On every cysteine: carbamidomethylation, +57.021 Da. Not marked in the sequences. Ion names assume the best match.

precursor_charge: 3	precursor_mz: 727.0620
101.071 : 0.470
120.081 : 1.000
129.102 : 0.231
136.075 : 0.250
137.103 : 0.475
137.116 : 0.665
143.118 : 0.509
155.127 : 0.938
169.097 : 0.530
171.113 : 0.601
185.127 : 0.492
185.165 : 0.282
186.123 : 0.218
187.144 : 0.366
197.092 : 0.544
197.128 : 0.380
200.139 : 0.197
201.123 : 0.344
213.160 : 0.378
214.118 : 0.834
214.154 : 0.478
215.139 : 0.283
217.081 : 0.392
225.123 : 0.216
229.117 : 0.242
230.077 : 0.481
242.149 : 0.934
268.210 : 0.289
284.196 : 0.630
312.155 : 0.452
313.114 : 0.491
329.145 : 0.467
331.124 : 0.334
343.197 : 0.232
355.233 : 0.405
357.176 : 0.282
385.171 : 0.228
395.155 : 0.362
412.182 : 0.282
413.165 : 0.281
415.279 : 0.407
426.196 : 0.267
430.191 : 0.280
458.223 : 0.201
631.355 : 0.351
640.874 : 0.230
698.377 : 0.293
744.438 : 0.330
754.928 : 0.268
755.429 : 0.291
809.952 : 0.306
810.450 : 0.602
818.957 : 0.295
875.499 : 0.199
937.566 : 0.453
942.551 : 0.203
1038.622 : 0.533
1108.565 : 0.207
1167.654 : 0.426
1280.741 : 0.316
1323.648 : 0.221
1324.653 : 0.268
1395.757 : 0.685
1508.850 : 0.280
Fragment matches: y1 +K(+8) 155.13; y2 +I 268.21; y3 +F 415.28; y5 +TD 631.36; y6 +I 744.44; y8 +GK(+8) 937.57; y9 +T 1038.62; y10 +E 1167.65; y11 +L 1280.74; y11++ 640.87; y12 +D 1395.76; y13 +I 1508.85; y13++ 754.93; y14++ +Q 818.96; y15++ +I 875.50; b2 +VN 214.12; b3 +D 329.15; b4 +T 430.19; y1-H2O 137.12; y14-H2O++ 809.95; y14-NH3++ 810.45; b2-NH3 197.09; b4-H2O 412.18; b4-NH3 413.17; a2 186.12; int(TI-CO) 187.14; int(TI-H2O) 197.13; int(ID-CO) 201.12; int(IQ-CO) 214.15; int(TI) 215.14; int(DT) 217.08; int(ID) 229.12; int(ND) 230.08; int(IQ) 242.15; int(NDT-H2O) 313.11; int(NDT) 331.12; int(TIQ) 343.20; int(IQI) 355.23; int(QID) 357.18; int(DTIQ) 458.22; imm Q 101.07; imm F 120.08; y13++ M+1 755.43
Assignment: VNDTIQIDLETGK(+8)ITDFIK(+8) (very likely)
Mods: a heavy SILAC label on K13 and a heavy SILAC label on K19
Molecular formula: C84[13C]12H159N19[15N]4O33
Calculated monoisotopic mass: 2178.1755 Da
Mass error: -5.2 ppm
Taxon: Homo sapiens
Neutral mass: 2178.164 Da
Residues the ladder does not order: V1-N2, G12-K13, T15-D16

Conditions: organism=Homo sapiens. Cleaved with trypsin. Acquisition details: instrument Q Exactive, fragmentation HCD.